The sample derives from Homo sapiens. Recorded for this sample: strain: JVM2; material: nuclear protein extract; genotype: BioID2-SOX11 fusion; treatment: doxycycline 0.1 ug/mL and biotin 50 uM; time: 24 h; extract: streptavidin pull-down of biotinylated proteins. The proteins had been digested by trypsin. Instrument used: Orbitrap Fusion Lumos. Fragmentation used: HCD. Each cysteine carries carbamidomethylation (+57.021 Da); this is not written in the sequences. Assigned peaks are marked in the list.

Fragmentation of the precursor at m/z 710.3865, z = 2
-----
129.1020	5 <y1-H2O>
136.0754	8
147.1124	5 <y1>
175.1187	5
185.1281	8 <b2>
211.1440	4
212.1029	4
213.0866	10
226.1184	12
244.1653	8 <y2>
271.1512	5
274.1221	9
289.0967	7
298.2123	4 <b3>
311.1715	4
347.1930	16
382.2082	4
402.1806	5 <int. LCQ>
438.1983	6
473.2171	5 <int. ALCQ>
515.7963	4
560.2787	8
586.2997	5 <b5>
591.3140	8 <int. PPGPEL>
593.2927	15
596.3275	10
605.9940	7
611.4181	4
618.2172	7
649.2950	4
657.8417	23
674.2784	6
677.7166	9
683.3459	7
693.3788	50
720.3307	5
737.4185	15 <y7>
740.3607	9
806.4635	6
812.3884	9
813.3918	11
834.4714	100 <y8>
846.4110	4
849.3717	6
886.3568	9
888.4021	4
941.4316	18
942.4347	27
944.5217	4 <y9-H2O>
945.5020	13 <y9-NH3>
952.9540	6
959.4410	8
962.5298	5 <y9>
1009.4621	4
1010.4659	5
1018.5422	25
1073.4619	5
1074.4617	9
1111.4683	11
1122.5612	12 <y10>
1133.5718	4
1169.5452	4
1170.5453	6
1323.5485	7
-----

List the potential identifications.
LALCQPPGPELPK - secure

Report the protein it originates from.
Chromodomain-helicase-DNA-binding protein 8 (CHD8, Q9HCK8), residues 1910 to 1922.

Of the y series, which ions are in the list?
y1, y2, y7, y8, y9 and y10.

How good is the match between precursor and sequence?
m/z calculated: 710.3869. Resulting error: -0.5 ppm.